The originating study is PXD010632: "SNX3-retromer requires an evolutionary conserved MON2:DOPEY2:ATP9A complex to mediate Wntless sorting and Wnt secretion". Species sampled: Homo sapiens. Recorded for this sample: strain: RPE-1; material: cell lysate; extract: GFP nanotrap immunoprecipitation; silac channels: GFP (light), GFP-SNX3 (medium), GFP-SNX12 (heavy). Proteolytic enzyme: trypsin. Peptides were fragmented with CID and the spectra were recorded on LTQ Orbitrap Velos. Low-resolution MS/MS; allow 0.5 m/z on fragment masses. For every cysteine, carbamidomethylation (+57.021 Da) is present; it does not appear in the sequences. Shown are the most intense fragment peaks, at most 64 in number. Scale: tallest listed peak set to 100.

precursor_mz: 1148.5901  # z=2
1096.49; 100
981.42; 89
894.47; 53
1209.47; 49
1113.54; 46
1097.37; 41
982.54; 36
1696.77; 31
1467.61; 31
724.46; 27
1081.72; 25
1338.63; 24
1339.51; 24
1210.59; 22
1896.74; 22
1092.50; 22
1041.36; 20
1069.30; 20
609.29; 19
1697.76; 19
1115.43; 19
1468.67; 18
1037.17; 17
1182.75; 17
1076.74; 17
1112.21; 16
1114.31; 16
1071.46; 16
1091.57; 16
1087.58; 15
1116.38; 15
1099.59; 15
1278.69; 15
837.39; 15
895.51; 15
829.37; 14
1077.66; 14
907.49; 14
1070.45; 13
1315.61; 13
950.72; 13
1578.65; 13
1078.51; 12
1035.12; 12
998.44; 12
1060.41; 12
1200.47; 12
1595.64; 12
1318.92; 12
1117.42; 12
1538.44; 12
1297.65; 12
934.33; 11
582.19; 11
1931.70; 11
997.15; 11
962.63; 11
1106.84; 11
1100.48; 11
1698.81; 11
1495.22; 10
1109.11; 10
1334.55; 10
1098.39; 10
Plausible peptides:
#1 SVNVSLTQEELDSGLDELSVR[+6.0201] (confidence 99%)
PTMs: a heavy SILAC label on R21; Chemical formula: C89[13C]6H160N26O39; Share of listed intensity explained: 57%; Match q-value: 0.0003; Species: Homo sapiens; Observed mass: 2295.166 Da
Fragment annotation:
- b6-H2O, 582.19
- y5, 609.29
- y6, 724.46
- b8, 829.37
- y7, 837.39
- y8, 894.47
- y8 iso1, 895.51
- y9, 981.42
- y9 iso1, 982.54
- y18^2, 998.44
- b10, 1087.58
- y10, 1096.49
- y10 iso1, 1097.37
- b11, 1200.47
- y11, 1209.47
- y11 iso1, 1210.59
- b12-H2O, 1297.65
- b12, 1315.61
- y12, 1338.63
- y12 iso1, 1339.51
- y13, 1467.61
- y13 iso1, 1468.67
- y14-NH3, 1578.65
- y14, 1595.64
- y15, 1696.77
- y15 iso1, 1697.76
- y17, 1896.74